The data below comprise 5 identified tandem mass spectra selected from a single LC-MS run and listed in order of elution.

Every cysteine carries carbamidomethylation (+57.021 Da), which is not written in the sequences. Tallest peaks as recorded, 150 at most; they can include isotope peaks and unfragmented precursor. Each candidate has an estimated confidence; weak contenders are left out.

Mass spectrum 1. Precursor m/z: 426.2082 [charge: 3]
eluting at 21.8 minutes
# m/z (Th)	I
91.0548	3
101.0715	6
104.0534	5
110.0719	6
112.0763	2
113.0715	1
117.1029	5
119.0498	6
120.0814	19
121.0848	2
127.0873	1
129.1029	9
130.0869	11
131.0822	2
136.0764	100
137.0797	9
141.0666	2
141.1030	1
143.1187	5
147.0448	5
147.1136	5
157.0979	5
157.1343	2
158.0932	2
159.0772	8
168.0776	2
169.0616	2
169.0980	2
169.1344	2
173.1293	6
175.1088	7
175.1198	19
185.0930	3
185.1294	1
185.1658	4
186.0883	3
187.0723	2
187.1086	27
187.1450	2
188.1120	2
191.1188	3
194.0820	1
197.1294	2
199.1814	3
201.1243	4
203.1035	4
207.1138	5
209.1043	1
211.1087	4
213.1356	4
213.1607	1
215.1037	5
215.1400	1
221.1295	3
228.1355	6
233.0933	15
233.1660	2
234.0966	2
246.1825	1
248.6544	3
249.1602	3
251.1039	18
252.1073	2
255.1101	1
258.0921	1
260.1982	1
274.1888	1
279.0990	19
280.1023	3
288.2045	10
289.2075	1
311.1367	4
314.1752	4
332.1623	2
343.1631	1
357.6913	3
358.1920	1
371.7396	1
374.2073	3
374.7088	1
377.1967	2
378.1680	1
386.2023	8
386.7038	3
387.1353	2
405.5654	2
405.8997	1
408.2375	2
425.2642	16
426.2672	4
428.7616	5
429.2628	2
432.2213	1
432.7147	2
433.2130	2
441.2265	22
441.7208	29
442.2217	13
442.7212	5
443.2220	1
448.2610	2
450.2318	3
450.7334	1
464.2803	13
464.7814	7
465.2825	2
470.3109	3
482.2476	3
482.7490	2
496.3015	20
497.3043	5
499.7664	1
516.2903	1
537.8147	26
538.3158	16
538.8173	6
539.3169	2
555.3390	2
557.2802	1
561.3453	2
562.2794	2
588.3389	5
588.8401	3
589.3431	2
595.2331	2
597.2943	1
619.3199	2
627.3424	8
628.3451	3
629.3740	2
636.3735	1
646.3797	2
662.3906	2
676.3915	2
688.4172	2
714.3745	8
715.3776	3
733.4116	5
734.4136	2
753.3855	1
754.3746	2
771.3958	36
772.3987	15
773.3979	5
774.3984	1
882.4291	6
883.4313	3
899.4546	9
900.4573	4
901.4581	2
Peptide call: YDVQGSMAHIR
Certainty: 0.99
PTMs: none
Theoretical neutral mass: 1275.6030 Da
Precursor error: -0.2 ppm
Bond coverage: 10 of 10
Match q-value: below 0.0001
Annotation:
mz,ion
136.0764,imm. Y
771.3958,y7
441.7208,y8-NH3++
187.1086,int. DV-CO
441.2265,y8-H2O++
496.3015,y4
175.1198,y1
279.0990,b2
251.1039,a2
772.3987,y7 iso1
442.2217,y8-NH3++ iso1
288.2045,y2
137.0797,imm. Y iso1
899.4546,y8
627.3424,y5
714.3745,y6
386.2023,y7++
882.4291,y8-NH3
228.1355,int. VQ
110.0719,imm. H
101.0715,imm. Q
104.0534,imm. M
773.3979,y7 iso2
442.7212,y8-NH3++ iso2
497.3043,y4 iso1
215.1037,int. DV
900.4573,y8 iso1
213.1356,y3++
314.1752,y5++
883.4313,y8-NH3 iso1
186.0883,int. QG
628.3451,y5 iso1
248.6544,y4++
450.2318,y8++
386.7038,y7++ iso1
715.3776,y6 iso1
357.6913,y6++
280.1023,b2 iso1
188.1120,int. DV-CO iso1
252.1073,a2 iso1
158.0932,y1-NH3
377.1967,y7-H2O++
754.3746,y7-NH3
408.2375,y3-NH3
901.4581,y8 iso2
774.3984,y7 iso3
378.1680,b3
289.2075,y2 iso1
443.2220,y8-NH3++ iso3
499.7664,y9++
209.1043,int. AH
753.3855,y7-H2O
450.7334,y8++ iso1
343.1631,int. DVQ
358.1920,y6++ iso1
557.2802,y10++

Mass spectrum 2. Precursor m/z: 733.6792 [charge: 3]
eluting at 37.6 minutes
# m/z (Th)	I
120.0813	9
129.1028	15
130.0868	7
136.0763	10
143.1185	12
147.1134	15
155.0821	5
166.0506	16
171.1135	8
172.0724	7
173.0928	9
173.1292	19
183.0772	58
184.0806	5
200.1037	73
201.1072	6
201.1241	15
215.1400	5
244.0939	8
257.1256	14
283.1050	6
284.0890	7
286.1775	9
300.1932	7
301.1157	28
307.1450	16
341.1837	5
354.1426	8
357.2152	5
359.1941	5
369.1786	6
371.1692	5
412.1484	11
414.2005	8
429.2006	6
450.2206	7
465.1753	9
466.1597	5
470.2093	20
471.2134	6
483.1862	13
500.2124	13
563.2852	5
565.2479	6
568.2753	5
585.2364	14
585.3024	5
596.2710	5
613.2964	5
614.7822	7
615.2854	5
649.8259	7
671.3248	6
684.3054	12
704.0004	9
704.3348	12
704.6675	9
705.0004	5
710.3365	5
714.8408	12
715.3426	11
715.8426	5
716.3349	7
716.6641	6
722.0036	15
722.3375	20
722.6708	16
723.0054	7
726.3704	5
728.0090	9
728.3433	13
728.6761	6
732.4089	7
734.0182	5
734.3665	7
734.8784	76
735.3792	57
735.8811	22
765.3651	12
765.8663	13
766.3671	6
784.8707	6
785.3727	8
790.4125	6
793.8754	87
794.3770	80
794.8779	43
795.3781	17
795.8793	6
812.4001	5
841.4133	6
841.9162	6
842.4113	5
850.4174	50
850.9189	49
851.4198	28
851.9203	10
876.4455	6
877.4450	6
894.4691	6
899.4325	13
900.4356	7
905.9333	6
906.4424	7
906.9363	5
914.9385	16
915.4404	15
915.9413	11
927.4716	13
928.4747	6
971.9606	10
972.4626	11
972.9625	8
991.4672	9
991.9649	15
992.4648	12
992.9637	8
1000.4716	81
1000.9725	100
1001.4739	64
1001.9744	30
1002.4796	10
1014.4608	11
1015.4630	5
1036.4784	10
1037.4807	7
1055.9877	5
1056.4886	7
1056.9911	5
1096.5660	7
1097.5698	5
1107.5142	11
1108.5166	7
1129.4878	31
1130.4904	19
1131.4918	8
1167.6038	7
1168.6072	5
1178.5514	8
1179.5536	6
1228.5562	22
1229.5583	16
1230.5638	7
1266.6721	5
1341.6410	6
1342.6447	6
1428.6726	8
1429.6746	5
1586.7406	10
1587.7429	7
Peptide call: AQGNEIGTSLVDDSKVDYCK
Certainty: 0.99
PTMs: only the fixed ones
Theoretical neutral mass: 2198.0161 Da
Precursor error: -0.2 ppm
Bond coverage: 18 of 19
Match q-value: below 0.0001
Annotation:
mz,ion
1000.9725,y18++ iso1
793.8754,y14++
1000.4716,y18++
794.3770,y14++ iso1
200.1037,b2
1001.4739,y18++ iso2
183.0772,b2-NH3
850.4174,y15++
850.9189,y15++ iso1
794.8779,y14++ iso2
1129.4878,y9
1001.9744,y18++ iso3
301.1157,int. GNE
851.4198,y15++ iso2
1228.5562,y10
470.2093,y3
1130.4904,y9 iso1
173.1292,int. SL-CO
795.3781,y14++ iso3
914.9385,y16++
1229.5583,y10 iso1
307.1450,y2
915.4404,y16++ iso1
129.1028,y1-H2O
991.9649,y18-NH3++
201.1241,int. SL
147.1134,y1
585.2364,y4
257.1256,b3
500.2124,b5
899.4325,y7
483.1862,b5-NH3
765.8663,y13++ iso1
728.3433,precursor-NH3+++ iso1
992.4648,y18-NH3++ iso1
765.3651,y13++
143.1185,int. IG-CO
714.8408,y12++
684.3054,y5
715.3426,y12++ iso1
972.4626,y17++ iso1
1014.4608,y8
915.9413,y16++ iso2
971.9606,y17++
851.9203,y15++ iso3
136.0763,imm. Y
1586.7406,y14
991.4672,y18-H2O++
728.0090,precursor-NH3+++
354.1426,b4-NH3
244.0939,int. NE
171.1135,int. IG
785.3727,y14-H2O++ iso1
972.9625,y17++ iso2
1131.4918,y9 iso2
992.9637,y18-NH3++ iso2
414.2005,int. GNEI
1428.6726,y12
1587.7429,y14 iso1
906.4424,y16-H2O++ iso1
614.7822,y10++
1056.4886,y19-NH3++ iso1
300.1932,int. SLV
1230.5638,y10 iso2
900.4356,y7 iso1
172.0724,int. GN
130.0868,y1-NH3
450.2206,y7++
728.6761,precursor-NH3+++ iso2
671.3248,y11++
1341.6410,y11
471.2134,y3 iso1
766.3671,y13++ iso2
841.4133,y15-H2O++
784.8707,y14-H2O++
201.1072,b2 iso1
283.1050,int. GNE-H2O
841.9162,y15-H2O++ iso1
565.2479,y9++
905.9333,y16-H2O++
1342.6447,y11 iso1
715.8426,y12++ iso2
1015.4630,y8 iso1
371.1692,b4
1429.6746,y12 iso1
596.2710,b6-NH3
1056.9911,y19-NH3++ iso2
842.4113,y15-H2O++ iso2
585.3024,a6
184.0806,b2-NH3 iso1
613.2964,b6
1055.9877,y19-NH3++
812.4001,y6
359.1941,int. IGTS
615.2854,y10++ iso1
906.9363,y16-H2O++ iso2

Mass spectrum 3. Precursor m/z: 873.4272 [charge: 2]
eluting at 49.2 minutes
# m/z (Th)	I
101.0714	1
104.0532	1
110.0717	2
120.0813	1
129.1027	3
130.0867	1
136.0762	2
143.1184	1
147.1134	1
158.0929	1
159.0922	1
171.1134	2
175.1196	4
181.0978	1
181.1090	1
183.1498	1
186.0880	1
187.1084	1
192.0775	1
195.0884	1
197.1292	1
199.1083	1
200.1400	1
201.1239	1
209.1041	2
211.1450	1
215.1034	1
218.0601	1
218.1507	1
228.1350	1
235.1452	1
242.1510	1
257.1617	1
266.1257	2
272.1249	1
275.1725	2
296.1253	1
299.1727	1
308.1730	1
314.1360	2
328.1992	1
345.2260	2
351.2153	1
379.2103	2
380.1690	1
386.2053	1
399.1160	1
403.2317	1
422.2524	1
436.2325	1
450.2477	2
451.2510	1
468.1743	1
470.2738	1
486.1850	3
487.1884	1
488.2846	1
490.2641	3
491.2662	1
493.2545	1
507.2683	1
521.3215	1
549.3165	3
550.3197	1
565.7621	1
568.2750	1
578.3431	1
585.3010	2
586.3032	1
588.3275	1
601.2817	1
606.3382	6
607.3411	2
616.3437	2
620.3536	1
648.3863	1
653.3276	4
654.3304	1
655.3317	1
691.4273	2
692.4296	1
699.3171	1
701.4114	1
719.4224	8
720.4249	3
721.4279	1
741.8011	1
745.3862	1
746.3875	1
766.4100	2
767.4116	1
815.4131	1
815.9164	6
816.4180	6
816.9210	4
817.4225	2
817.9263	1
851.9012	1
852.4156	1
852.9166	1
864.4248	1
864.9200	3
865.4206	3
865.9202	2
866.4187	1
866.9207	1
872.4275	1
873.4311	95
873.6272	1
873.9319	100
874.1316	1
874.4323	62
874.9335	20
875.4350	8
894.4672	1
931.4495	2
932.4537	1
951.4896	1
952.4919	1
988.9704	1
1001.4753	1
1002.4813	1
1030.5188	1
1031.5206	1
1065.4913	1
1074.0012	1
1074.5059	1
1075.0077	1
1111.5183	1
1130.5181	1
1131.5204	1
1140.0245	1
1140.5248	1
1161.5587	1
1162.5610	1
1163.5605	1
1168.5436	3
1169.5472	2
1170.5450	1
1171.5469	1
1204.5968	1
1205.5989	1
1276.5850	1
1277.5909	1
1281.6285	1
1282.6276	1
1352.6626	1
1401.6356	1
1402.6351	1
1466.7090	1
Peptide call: DVVRDMVGEEAAEAVR
Certainty: 0.99
PTMs: none
Theoretical neutral mass: 1744.8414 Da
Precursor error: -0.9 ppm
Bond coverage: 11 of 15
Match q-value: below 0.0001
Annotation:
mz,ion
873.9319,precursor++ iso1
873.4311,precursor++
874.4323,precursor++ iso2
874.9335,precursor++ iso3
816.4180,y15++ iso1
815.9164,y15++
175.1196,y1
816.9210,y15++ iso2
864.9200,precursor-NH3++
865.4206,precursor-NH3++ iso1
345.2260,y3
931.4495,y9
865.9202,precursor-NH3++ iso2
817.4225,y15++ iso3
616.3437,y6
585.3010,b5
1161.5587,y11
1276.5850,y12
932.4537,y9 iso1
745.3862,y7
187.1084,a2
1130.5181,b10
866.4187,precursor-NH3++ iso3
864.4248,precursor-H2O++
1001.4753,b9
1162.5610,y11 iso1
470.2738,b4
1030.5188,y10
215.1034,b2
1131.5204,b10 iso1
568.2750,b5-NH3
1401.6356,b13
1277.5909,y12 iso1
257.1617,y2-NH3
1402.6351,b13 iso1
1031.5206,y10 iso1
272.1249,int. EAA
815.4131,b7
601.2817,b11++
158.0929,y1-NH3
699.3171,b6-NH3
746.3875,y7 iso1
1002.4813,b9 iso1
586.3032,b5 iso1
328.1992,y3-NH3
1163.5605,y11 iso2
565.7621,b10++
104.0532,imm. M

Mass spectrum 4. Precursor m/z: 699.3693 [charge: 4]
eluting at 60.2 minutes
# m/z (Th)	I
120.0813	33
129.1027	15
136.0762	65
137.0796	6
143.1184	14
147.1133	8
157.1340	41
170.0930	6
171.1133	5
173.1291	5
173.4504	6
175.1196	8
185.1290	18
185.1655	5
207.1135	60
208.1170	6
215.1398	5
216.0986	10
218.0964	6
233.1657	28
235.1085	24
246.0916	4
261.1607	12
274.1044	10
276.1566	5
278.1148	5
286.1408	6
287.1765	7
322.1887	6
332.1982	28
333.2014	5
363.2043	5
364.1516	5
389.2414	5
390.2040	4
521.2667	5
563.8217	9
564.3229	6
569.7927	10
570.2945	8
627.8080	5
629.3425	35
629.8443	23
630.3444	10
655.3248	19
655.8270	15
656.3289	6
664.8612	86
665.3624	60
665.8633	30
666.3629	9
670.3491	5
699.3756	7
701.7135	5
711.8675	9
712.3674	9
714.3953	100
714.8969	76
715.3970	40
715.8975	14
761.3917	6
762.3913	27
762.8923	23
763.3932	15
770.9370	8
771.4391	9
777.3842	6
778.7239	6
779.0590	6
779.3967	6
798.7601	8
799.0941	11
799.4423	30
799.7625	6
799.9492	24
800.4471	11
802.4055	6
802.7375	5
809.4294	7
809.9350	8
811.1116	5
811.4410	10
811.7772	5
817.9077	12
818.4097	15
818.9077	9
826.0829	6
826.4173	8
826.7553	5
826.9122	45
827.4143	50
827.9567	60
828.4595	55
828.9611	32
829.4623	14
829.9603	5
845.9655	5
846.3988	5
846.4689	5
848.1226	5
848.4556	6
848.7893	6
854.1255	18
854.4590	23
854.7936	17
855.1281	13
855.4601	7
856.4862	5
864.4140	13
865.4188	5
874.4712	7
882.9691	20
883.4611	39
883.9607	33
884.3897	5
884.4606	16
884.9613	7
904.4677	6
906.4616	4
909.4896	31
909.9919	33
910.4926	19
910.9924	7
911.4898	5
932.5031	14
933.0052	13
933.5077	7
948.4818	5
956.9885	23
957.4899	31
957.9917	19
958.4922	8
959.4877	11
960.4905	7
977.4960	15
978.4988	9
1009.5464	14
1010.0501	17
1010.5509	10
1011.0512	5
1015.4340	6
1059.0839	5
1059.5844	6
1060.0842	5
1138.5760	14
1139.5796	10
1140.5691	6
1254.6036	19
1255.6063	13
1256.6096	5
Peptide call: AYEADKVSIYGGIVAMNRPLTAEVAR
Certainty: 0.99
PTMs: none
Theoretical neutral mass: 2793.4483 Da
Precursor error: -0.1 ppm
Bond coverage: 15 of 25
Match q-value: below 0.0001
Annotation:
mz,ion
714.3953,y13++
664.8612,y12++
714.8969,y13++ iso1
136.0762,imm. Y
827.9567,y16++
207.1135,a2
665.3624,y12++ iso1
828.4595,y16++ iso1
715.3970,y13++ iso2
629.3425,y11++
909.9919,y17++ iso1
828.9611,y16++ iso2
909.4896,y17++
665.8633,y12++ iso2
799.4423,y15++
799.9492,y15++ iso1
235.1085,b2
629.8443,y11++ iso1
854.4590,y24+++ iso1
910.4926,y17++ iso2
1254.6036,b12
854.1255,y24+++
1010.0501,y19++ iso1
854.7936,y24+++ iso2
977.4960,b9
1009.5464,y19++
143.1184,int. GI-CO
715.8975,y13++ iso3
829.4623,y16++ iso3
1255.6063,b12 iso1
864.4140,b8
855.1281,y24+++ iso3
800.4471,y15++ iso2
959.4877,b9-H2O
630.3444,y11++ iso2
1010.5509,y19++ iso2
811.4410,y23+++ iso1
978.4988,b9 iso1
563.8217,y10++
666.3629,y12++ iso3
771.4391,y14++ iso1
175.1196,y1
770.9370,y14++
910.9924,y17++ iso3
960.4905,b9-H2O iso1
699.3756,precursor++++
137.0796,imm. Y iso1
564.3229,y10++ iso1
218.0964,int. MN-CO
208.1170,a2 iso1
1140.5691,b10
777.3842,b7
1059.5844,y20++ iso1
171.1133,int. GI
627.8080,b12++
846.3988,b8-H2O
1011.0512,y19++ iso3
865.4188,b8 iso1
278.1148,int. YGG
364.1516,b3
1059.0839,y20++
1256.6096,b12 iso2
811.1116,y23+++
1060.0842,y20++ iso2
215.1398,int. LT
811.7772,y23+++ iso2
856.4862,y8
246.0916,int. MN

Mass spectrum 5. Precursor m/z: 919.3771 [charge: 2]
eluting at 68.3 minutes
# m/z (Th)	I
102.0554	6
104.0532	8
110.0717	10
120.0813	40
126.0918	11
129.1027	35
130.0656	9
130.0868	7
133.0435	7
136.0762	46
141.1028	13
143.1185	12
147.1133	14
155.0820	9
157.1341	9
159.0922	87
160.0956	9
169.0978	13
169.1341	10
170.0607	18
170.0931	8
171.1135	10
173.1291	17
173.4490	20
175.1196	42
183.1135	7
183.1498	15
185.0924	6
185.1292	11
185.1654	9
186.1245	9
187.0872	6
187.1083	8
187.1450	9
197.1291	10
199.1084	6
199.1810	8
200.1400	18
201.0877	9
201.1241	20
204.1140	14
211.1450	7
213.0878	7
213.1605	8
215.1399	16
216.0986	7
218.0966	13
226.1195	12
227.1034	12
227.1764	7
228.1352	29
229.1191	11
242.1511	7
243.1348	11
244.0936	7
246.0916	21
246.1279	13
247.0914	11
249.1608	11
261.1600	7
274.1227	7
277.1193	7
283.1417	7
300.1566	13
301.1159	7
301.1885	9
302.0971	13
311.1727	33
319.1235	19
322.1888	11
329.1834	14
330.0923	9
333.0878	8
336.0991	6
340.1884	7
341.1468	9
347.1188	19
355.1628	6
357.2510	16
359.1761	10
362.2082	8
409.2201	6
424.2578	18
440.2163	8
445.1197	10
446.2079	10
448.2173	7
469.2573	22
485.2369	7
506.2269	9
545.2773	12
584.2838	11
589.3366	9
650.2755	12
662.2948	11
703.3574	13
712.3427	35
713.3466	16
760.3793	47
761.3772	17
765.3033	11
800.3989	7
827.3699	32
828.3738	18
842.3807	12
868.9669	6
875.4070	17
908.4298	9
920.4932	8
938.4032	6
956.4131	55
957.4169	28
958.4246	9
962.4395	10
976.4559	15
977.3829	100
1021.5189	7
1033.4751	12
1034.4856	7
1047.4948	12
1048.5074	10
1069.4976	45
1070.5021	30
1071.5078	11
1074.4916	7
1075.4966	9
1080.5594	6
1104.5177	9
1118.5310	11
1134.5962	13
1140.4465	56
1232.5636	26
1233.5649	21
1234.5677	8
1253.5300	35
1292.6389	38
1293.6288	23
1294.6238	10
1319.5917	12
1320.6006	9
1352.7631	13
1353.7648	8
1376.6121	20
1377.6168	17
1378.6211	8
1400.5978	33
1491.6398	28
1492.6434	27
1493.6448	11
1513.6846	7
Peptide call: WCDGSYLEDQDFFR
Certainty: 0.99
PTMs: only the fixed ones
Theoretical neutral mass: 1836.7413 Da
Precursor error: -0.9 ppm
Bond coverage: 12 of 13
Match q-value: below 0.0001
Annotation:
mz,ion
159.0922,imm. W
956.4131,y7
136.0762,imm. Y
1069.4976,y8
175.1196,y1
120.0813,imm. F
712.3427,y5
827.3699,y6
1070.5021,y8 iso1
1491.6398,y12
957.4169,y7 iso1
1492.6434,y12 iso1
1232.5636,y9
469.2573,y3
1233.5649,y9 iso1
1376.6121,y11
319.1235,a2
347.1188,b2
828.3738,y6 iso1
1377.6168,y11 iso1
713.3466,y5 iso1
1319.5917,y10
1493.6448,y12 iso2
584.2838,y4
1071.5078,y8 iso2
322.1888,y2
160.0956,imm. W iso1
958.4246,y7 iso2
1320.6006,y10 iso1
1234.5677,y9 iso2
1378.6211,y11 iso2
333.0878,int. CDG
133.0435,imm. C(cam)
102.0554,imm. E
938.4032,y7-H2O

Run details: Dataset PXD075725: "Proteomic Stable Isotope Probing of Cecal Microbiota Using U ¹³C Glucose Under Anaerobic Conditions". Proteomic stable isotope probing was used to identify active members of mouse cecal microbiota that assimilate carbon from glucose. Cecal microbiota were incubated anaerobically in deoxygenated M9 medium with 100% U-13C glucose, and proteins were analysed by metaproteomics to measure 13C incorporation. Recorded for this sample: organism: mouse cecal microbiota; treatment: 100% U-13C glucose labelling; medium: deoxygenated M9 medium with 0.3 g/L sodium thioglycolate; setting: anaerobic incubation. The peptides come from proteins digested with trypsin. Run on Orbitrap Fusion Lumos, fragmented with HCD.